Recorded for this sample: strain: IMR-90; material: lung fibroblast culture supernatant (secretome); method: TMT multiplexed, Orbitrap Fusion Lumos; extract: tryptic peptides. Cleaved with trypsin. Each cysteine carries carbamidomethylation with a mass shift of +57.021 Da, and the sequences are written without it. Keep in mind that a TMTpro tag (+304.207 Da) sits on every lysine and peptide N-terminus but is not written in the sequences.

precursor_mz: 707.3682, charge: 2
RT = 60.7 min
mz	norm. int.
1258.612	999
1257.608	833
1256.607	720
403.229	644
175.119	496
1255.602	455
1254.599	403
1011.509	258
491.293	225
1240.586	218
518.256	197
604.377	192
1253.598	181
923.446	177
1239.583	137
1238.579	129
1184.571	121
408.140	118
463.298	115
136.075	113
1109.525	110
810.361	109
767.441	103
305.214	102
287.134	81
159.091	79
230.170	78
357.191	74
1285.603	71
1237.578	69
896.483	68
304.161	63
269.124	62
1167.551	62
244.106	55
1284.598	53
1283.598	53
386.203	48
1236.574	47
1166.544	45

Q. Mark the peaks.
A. 175.12 (y(1)), 304.16 (y(2)), 403.23 (y(3)), 518.26 (y(4)), 810.36 (y(6)), 923.45 (y(7)), 491.29 (b(1)), 604.38 (b(2)), 767.44 (b(3)), 896.48 (b(4)), 1011.51 (b(5)), 287.13 (y(2)-NH3), 386.20 (y(3)-NH3), 463.30 (a(1)), 408.14 (internal YED), 136.08 (imm(Y)), 159.09 (imm(W)), 305.21 (intact tag)

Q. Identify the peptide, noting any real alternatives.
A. WIYEDVER
Conf.: near certain
Other candidates: n/a

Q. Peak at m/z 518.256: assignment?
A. Ion y(4) is the peak at m/z 518.256: the last 4 residues (DVER), charge 1+.

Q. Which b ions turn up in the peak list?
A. b1, b2, b3, b4 and b5.

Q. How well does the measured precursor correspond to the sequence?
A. The expected m/z is 707.3703, making the error -3.0 ppm.